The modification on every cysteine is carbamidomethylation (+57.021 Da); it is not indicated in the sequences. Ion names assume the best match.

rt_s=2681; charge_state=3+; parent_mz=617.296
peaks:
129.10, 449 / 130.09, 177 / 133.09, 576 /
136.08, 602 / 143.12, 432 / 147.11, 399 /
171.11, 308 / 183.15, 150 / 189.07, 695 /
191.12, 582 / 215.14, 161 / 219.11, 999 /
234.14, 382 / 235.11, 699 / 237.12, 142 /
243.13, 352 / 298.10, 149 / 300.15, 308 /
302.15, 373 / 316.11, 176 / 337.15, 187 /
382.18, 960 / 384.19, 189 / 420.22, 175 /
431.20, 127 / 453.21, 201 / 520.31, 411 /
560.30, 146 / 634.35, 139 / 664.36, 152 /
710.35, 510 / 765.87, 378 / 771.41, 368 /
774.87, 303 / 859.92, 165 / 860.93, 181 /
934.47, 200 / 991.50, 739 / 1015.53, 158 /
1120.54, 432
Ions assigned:
147.11: y1
234.14: y2
420.22: y3
634.35: y5
771.41: y6
934.47: y7
991.50: y8
1120.54: y9
710.35: y12^2
774.87: y13^2
859.92: y15^2
189.07: b2
302.15: b3
431.20: b4
129.10: y1-18
130.09: y1-17
765.87: y13-18^2
143.12: int(GL-28)
171.11: int(GL)
215.14: int(TL)
243.13: int(LE)
298.10: int(EAD-18)
300.15: int(GLE)
316.11: int(EAD)
136.08: imm Y
Possible identities:
1) MGLEADLEGYHTLWSK 0.99
Mods: none
Calculated monoisotopic mass: 1848.8716 Da
Protein: beta-N-acetylhexosaminidase (NEZAVI_LOCUS4843, A0A9P0H3I3)
Position in protein: 394-409
Measured neutral mass: 1848.866 Da
Residues the ladder does not order: A5-L7, T12-L13

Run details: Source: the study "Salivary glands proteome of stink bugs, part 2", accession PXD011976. Derived from Nezara viridula. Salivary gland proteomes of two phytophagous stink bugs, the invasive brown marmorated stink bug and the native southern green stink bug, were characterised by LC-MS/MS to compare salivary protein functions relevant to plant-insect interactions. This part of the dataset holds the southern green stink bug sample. Recorded for this sample: material: salivary glands; sex and stage: mature female; extract: soluble protein extract, trypsin digest. Proteins were subjected to digestion with trypsin. Measured on Q Exactive Plus.